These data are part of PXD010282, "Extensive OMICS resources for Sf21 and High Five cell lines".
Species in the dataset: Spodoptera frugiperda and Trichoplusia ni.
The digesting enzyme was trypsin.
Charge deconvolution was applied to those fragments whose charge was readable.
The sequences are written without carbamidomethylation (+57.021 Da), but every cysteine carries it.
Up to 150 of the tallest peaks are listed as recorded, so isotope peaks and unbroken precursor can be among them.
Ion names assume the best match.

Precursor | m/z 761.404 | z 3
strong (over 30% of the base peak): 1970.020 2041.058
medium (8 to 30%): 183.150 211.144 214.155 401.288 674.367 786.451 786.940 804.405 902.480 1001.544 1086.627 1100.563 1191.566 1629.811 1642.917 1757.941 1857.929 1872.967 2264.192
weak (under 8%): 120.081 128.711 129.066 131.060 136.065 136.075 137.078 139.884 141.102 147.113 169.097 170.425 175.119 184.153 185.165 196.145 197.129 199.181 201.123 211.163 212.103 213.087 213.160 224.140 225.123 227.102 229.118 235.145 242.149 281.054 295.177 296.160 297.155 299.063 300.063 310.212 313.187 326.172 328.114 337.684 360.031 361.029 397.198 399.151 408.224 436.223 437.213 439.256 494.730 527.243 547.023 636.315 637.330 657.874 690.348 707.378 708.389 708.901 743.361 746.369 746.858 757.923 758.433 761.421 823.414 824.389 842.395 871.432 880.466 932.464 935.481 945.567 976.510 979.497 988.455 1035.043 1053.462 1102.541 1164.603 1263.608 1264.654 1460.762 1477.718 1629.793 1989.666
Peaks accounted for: 1970.02 [y18] | 2041.06 [y19] | 1872.97 [y17] | 1642.92 [y15] | 1757.94 [y16] | 214.16 [a2] | 1086.63 [y9] | 401.29 [y3] | 328.11 [internal-PDD] | 295.18 [b3-H2O] | 175.12 [y1] | 242.15 [b2] | 313.19 [b3] | 399.15 [internal-APDD] | 224.14 [b2-H2O] | 225.12 [b2-NH3] | 213.09 [internal-PD] | 932.46 [b18-H2O²⁺] | 201.12 [internal-VT] | 169.10 [internal-AP] | 129.07 [internal-AG] | 229.12 [internal-LD] | 657.87 [y11²⁺] | 141.10 [internal-AP-CO] | 296.16 [b3-NH3] | 976.51 [y18-H2O²⁺]
Leading candidate: QIAPDDAGVTLDALRETDLLR (near certain, 99%)
Chemical formula: C97H164N28O35
Calculated mass: 2281.1914 Da
Matched intensity: 50%
Bonds covered: 9 of 20
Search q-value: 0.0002
Organism: Trichoplusia ni
Precursor neutral mass: 2281.190 Da
Residues the ladder does not order: Q1-I2, A7-T10, L11-D12, A13-D18